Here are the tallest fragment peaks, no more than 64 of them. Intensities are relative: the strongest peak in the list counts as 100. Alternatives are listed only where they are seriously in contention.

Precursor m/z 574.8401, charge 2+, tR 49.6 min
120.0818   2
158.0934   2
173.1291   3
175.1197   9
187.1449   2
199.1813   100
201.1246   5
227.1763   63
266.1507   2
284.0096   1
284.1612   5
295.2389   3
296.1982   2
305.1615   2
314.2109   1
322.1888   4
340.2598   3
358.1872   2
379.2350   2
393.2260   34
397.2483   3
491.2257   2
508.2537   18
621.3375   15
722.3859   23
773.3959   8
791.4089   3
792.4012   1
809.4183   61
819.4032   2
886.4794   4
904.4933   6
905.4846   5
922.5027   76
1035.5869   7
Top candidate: ILLSTLDAFR, high, 99%
Modified residues: none
Elemental formula: C53H89N13O15
Precursor error: +4.8 ppm
Matched intensity: 93%
Bonds covered: 9 of 9
Protein: EF-hand and coiled-coil domain-containing protein 1 (EFCC1, Q9HA90)
Location: 540-549
Residues the ladder does not order: none
Fragment matches:
199.1813,a2+
922.5027,y8+
227.1763,b2+
809.4183,y7+
393.2260,y3+
722.3859,y6+
508.2537,y4+
621.3375,y5+
175.1197,y1+
1035.5869,y9+
904.4933,y8-H2O+
201.1246,internal LS
905.4846,y8-NH3+
322.1888,y2+
340.2598,b3+
791.4089,y7-H2O+
173.1291,internal LS-CO
296.1982,internal LLS-H2O
491.2257,y4-NH3+
305.1615,y2-NH3+
120.0818,F immonium
158.0934,y1-NH3+
314.2109,internal LLS

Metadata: Source species: Homo sapiens. The proteins were cleaved with trypsin. Fragmentation was carried out by HCD.